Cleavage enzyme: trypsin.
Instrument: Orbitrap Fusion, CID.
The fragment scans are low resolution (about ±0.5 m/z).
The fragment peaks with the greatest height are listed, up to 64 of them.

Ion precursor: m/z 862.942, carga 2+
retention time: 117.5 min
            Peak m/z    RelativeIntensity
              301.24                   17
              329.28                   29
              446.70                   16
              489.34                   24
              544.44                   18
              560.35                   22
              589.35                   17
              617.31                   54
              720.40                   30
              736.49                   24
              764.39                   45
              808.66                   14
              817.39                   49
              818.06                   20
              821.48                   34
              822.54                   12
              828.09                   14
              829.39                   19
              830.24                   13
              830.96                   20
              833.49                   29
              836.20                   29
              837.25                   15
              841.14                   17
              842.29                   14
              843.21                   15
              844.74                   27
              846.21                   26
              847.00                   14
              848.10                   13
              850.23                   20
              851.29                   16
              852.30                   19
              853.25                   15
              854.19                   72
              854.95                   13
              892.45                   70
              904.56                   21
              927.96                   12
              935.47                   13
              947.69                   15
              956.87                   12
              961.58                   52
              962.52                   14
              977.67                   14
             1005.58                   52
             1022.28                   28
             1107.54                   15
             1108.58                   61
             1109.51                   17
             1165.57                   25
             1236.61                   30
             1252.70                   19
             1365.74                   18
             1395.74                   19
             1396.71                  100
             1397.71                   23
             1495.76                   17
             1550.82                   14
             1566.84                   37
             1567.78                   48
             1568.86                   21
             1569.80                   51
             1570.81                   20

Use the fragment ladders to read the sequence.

A precursor at m/z 862.942 with charge 2+ means a neutral mass of 1723.869 Da.

y-ion ladder, read starting at the C-terminus, from H2O plus a proton (19.018):
y(n) 560.35: +541.33 = residues left unassigned
y(n) 720.40: +160.05 = C(+57.02)
y(n) 833.49: +113.09 = L/I
y(n) 904.56: +71.07 = A
y(n) 961.58: +57.02 = G
y(n) 1108.58: +147.00 = F
y(n) 1236.61: +128.03 = Q
y(n) 1396.71: +160.10 = C(+57.02)
What remains between the final y ion and the whole peptide (MH+)? 328.17 = V with the terminal +229.16

b ions in order from the N-terminus, measured from a proton (1.007):
b1 329.28: +328.27 = V with the terminal +229.16
b2 489.34: +160.06 = C(+57.02)
b3 617.31: +127.97 = Q
b4 764.39: +147.08 = F
b5 821.48: +57.09 = G
b6 892.45: +70.97 = A
b7 1005.58: +113.13 = L/I
b8 1165.57: +159.99 = C(+57.02)
b9 1252.70: +87.13 = S
b10 1365.74: +113.04 = L/I
b12 1550.82: +185.08 = a mass that would fit A + N, or G + Q
From the last b ion to the whole peptide (MH+ - H2O): 156.05 = R

Together the steps give [+229.1629]-VC[+57.0215]QFGALC[+57.0215]SL{185.08}R, with each open stretch written as its mass. I and L are not distinguished.

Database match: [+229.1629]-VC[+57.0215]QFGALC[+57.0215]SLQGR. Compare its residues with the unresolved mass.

- QG: calculated 185.080, observed 185.08
Whole peptide: calculated 1723.870 Da, measured 1723.869.

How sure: 0.99
Marked peaks: y12 1396.71, parent-H2O(2+) 854.19, b6 892.45, y10 1108.58, b3 617.31, y9 961.58, b7 1005.58, b4 764.39, b5 821.48, y6 720.40, y11 1236.61, y7 833.49, b1 329.28, b8 1165.57, b2 489.34, a4 736.49, y12 M+1 1397.71, y5 560.35, y8 904.56, b9 1252.70, b10 1365.74, a1 301.24, a3 589.35, y10 M+1 1109.51, y9 M+1 962.52, b12 1550.82, b5 M+1 822.54